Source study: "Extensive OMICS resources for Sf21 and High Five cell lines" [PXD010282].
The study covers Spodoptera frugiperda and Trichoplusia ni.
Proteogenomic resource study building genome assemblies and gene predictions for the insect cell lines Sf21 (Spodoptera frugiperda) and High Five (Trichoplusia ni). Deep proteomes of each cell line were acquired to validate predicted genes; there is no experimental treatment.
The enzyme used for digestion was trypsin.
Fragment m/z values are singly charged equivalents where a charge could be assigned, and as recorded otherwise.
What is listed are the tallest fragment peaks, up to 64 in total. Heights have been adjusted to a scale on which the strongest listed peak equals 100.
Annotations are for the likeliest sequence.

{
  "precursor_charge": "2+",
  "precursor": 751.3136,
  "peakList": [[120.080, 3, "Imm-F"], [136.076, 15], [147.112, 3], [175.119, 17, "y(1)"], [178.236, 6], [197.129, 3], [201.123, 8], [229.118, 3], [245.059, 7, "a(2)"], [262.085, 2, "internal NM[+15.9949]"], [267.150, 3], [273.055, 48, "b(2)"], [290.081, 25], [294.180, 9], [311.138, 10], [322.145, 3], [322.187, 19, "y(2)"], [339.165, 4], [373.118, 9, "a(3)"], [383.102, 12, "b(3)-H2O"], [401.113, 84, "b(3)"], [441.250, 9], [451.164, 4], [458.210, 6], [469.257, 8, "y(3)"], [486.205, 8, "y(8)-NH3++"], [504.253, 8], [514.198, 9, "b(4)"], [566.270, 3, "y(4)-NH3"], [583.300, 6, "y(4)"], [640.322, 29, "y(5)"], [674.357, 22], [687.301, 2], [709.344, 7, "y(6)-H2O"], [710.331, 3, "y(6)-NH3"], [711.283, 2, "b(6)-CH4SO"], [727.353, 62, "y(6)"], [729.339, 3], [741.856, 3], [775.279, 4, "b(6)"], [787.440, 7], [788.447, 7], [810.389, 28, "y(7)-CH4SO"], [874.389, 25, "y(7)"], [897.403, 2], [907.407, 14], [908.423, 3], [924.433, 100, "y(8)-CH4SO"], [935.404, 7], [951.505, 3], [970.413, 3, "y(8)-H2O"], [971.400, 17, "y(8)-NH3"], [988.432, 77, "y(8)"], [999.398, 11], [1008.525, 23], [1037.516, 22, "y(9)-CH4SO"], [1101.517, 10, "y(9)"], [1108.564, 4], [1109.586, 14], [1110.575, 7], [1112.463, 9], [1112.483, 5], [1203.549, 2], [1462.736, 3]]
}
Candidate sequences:
#1 C[+39.9949]EQINM[+15.9949]SGNFFR: moderate